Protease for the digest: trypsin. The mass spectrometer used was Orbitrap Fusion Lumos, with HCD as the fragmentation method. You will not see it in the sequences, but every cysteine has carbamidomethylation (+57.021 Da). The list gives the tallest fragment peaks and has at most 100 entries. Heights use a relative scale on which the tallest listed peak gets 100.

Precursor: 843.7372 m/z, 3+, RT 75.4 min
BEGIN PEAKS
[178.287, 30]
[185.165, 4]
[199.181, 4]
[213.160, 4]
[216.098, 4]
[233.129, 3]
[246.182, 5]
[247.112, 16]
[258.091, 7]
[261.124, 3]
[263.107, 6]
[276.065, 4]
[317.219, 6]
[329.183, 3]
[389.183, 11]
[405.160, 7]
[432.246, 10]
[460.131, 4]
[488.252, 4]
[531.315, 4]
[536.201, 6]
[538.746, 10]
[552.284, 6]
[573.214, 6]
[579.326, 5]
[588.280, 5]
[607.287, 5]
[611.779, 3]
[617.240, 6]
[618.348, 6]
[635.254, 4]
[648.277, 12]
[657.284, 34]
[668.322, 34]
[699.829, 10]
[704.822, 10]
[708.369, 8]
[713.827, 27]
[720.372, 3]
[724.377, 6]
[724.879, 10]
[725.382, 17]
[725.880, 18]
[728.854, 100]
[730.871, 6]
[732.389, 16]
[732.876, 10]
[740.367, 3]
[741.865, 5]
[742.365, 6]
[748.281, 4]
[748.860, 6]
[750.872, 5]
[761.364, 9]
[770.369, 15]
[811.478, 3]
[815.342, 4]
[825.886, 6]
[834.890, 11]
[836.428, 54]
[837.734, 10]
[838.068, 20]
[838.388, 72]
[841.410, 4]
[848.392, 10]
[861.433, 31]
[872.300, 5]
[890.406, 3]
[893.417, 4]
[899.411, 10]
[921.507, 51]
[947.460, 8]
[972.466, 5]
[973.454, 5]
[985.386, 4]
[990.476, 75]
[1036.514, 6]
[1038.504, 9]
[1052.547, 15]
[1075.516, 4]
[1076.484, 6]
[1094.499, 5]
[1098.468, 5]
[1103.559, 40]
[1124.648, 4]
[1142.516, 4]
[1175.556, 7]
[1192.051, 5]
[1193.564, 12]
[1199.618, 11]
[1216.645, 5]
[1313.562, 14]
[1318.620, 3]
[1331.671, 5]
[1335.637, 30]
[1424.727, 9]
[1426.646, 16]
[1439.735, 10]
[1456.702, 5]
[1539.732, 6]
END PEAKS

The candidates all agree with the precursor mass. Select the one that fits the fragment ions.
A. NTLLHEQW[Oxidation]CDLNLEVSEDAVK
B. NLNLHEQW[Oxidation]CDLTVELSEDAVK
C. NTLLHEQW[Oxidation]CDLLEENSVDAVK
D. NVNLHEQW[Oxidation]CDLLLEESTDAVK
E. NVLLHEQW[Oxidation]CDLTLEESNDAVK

Choice C, NTLLHEQW[Oxidation]CDLLEENSVDAVK. Compare the matched b and y ions: 19 for A, 6 for B, 28 for C, 5 for D and 7 for E.

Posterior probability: 0.90
Ion assignments:
* 990.476 = y9
* 838.388 = y14-H2O++
* 836.428 = b7
* 1103.559 = y10
* 657.284 = b10++
* 861.433 = y8
* 713.827 = b11++
* 838.068 = p-NH3+++
* 732.389 = y7
* 1426.646 = b11
* 770.369 = b12++
* 1313.562 = b10
* 648.277 = b10-H2O++
* 834.890 = b13++
* 1199.618 = y11-NH3
* 704.822 = b11-H2O++
* 899.411 = b14++
* 432.246 = y4
* 837.734 = p-H2O+++
* 1038.504 = b8
* 761.364 = b12-H2O++
* 708.369 = b6
* 317.219 = y3
* 618.348 = y6
* 1539.732 = b12
* 552.284 = y10++
* 825.886 = b13-H2O++
* 973.454 = y9-NH3
* 579.326 = b5
* 1216.645 = y11
* 1331.671 = y12
* 972.466 = y9-H2O
* 246.182 = y2
* 1192.051 = b20++
* 531.315 = y5
* 216.098 = b2
* 1142.516 = b19++
* 276.065 = internal CD
* 890.406 = b14-H2O++
* 329.183 = b3